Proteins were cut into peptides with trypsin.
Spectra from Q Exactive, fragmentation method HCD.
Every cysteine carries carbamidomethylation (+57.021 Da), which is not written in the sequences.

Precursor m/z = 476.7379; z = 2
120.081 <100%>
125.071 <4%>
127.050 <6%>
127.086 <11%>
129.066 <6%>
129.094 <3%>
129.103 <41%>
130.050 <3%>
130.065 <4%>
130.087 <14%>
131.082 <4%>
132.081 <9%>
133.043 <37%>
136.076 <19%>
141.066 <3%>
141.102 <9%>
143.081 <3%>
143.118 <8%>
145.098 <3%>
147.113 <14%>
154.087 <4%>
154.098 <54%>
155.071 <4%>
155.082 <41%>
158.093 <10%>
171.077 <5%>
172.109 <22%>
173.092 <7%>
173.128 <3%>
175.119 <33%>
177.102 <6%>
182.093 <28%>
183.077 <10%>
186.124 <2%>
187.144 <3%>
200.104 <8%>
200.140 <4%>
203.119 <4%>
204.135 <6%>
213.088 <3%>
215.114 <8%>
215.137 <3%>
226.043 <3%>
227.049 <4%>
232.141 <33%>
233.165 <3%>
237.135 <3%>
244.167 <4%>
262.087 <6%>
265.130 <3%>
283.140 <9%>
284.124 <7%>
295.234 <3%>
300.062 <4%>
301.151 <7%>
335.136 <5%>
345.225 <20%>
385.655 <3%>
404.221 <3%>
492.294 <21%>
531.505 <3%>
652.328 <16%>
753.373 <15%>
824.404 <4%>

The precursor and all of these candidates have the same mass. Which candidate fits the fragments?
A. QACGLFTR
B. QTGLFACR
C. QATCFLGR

C
Per candidate, the matched b and y ions number 4 for A, 2 for B and 9 for C.

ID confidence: high
Fragment annotation: 120.081 -> immonium F; 133.043 -> immonium C(cam); 145.098 -> int. AT-CO; 155.082 -> int. AT-H2O; 158.093 -> y1-NH3; 172.109 -> a2; 173.092 -> int. AT; 175.119 -> y1; 182.093 -> b2-H2O; 183.077 -> b2-NH3; 200.104 -> b2; 215.114 -> y2-NH3; 232.141 -> y2; 262.087 -> int. TC; 283.140 -> b3-H2O; 284.124 -> b3-NH3; 301.151 -> b3; 345.225 -> y3; 492.294 -> y4; 652.328 -> y5; 753.373 -> y6; 824.404 -> y7